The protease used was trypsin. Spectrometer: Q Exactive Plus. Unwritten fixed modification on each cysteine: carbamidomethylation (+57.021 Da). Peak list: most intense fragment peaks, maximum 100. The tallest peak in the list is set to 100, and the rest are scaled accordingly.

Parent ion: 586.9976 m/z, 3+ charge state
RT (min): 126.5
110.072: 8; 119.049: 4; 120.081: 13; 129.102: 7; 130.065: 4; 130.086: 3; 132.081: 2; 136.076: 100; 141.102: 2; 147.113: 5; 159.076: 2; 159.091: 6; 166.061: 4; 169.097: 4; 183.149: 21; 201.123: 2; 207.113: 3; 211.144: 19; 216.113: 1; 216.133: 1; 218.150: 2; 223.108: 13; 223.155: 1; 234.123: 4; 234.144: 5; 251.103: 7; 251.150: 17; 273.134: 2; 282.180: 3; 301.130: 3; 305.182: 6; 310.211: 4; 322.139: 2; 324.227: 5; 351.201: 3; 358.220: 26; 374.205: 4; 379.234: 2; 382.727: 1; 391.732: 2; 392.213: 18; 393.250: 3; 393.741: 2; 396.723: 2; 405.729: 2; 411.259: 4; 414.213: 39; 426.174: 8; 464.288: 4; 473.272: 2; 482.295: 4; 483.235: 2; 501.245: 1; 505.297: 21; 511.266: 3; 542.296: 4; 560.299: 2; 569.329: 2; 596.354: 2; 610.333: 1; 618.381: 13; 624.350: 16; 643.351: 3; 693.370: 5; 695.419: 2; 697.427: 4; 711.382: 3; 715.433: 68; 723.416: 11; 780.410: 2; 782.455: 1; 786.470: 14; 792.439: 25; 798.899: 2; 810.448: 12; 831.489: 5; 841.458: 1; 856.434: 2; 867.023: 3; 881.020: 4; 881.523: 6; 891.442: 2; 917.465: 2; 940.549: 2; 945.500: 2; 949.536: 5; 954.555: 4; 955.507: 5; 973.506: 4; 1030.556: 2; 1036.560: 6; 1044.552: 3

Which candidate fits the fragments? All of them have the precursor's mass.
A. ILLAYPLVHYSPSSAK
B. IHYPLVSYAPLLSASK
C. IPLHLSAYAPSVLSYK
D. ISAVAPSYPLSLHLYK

Selected: B, IHYPLVSYAPLLSASK.

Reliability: 0.99
Fragment matches:
110.072 → H immonium
129.102 → y1-H2O+
130.086 → y1-NH3+
136.076 → Y immonium
141.102 → int. AP-CO
147.113 → y1+
159.076 → int. SA
169.097 → int. AP
183.149 → int. PL-CO
201.123 → int. LS
211.144 → int. PL
216.133 → y2-H2O+
223.108 → int. SY-CO
223.155 → a2+
234.144 → y2+
251.103 → int. SY
251.150 → b2+
273.134 → int. HY-CO
282.180 → int. APL
301.130 → int. HY
305.182 → y3+
310.211 → int. PLV
322.139 → int. SYA
324.227 → int. PLL
358.220 → y7++
374.205 → y4-H2O+
392.213 → y4+
393.741 → y8++
396.723 → b7-H2O++
405.729 → b7++
411.259 → int. PLLS
414.213 → b3+
473.272 → int. YPLV
482.295 → int. PLLSA
505.297 → y5+
511.266 → b4+
569.329 → int. PLLSAS
596.354 → a5+
618.381 → y6+
624.350 → b5+
695.419 → a6+
697.427 → y7-H2O+
715.433 → y7+
723.416 → b6+
782.455 → a7+
786.470 → y8+
792.439 → b7-H2O+
810.448 → b7+
949.536 → y9+
955.507 → b8-H2O+
973.506 → b8+
1036.560 → y10+
1044.552 → b9+